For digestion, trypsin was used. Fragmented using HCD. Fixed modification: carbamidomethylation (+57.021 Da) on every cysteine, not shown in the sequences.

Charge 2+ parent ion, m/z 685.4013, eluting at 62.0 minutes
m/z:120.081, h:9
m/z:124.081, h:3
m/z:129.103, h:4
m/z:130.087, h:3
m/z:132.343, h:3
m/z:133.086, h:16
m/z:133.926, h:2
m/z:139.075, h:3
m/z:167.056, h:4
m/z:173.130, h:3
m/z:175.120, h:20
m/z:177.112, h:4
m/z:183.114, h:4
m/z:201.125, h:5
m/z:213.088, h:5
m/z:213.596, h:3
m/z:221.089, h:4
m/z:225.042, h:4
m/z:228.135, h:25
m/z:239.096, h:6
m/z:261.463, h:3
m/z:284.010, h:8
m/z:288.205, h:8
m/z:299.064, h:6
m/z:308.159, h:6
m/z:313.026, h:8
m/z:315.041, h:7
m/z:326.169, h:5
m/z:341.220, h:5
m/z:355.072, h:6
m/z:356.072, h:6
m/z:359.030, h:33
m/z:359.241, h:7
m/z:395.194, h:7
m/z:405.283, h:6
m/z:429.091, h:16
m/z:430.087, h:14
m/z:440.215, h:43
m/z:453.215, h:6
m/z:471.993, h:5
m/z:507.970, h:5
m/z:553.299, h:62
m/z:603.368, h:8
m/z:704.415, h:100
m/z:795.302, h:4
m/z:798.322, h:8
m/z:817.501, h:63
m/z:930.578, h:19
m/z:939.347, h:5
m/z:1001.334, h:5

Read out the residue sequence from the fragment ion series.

The neutral mass of the precursor (m/z 685.4013, 2+) is 1368.788 Da.

y ladder from the C-terminus, baseline water + proton = 19.018:
y1 175.120: +156.102 = R
y2 288.205: +113.085 = L/I
y3 359.241: +71.036 = A
y5 603.368: +244.127 = a gap that could be F + P, or L/I + M
y6 704.415: +101.047 = T
y7 817.501: +113.086 = L/I
y8 930.578: +113.077 = L/I
How far from the last y ion to MH+? 439.22 = an open gap

The b series is read from the N-terminus and starts from a proton (1.007):
b2 213.088: +212.081 = a gap that could be D + P
b3 326.169: +113.081 = L/I
b4 440.215: +114.046 = N
b5 553.299: +113.084 = L/I

Result: {212.081}LNLLT{244.127}ALR, incomplete where a mass is shown. I and L are not distinguished.

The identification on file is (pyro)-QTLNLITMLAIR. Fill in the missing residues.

The gap of 212.081 is (pyro)-QT, calculated 212.080.
The gap of 244.127 is ML, calculated 244.125.
The whole peptide comes to 1368.780 Da, against 1368.788 measured.

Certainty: 99%
Identified fragments:
175.120 y1
213.088 b2
228.135 int LN
288.205 y2
308.159 b3-H2O
326.169 b3
341.220 int LNL
359.241 y3
440.215 b4
553.299 b5
603.368 y5
704.415 y6
817.501 y7
930.578 y8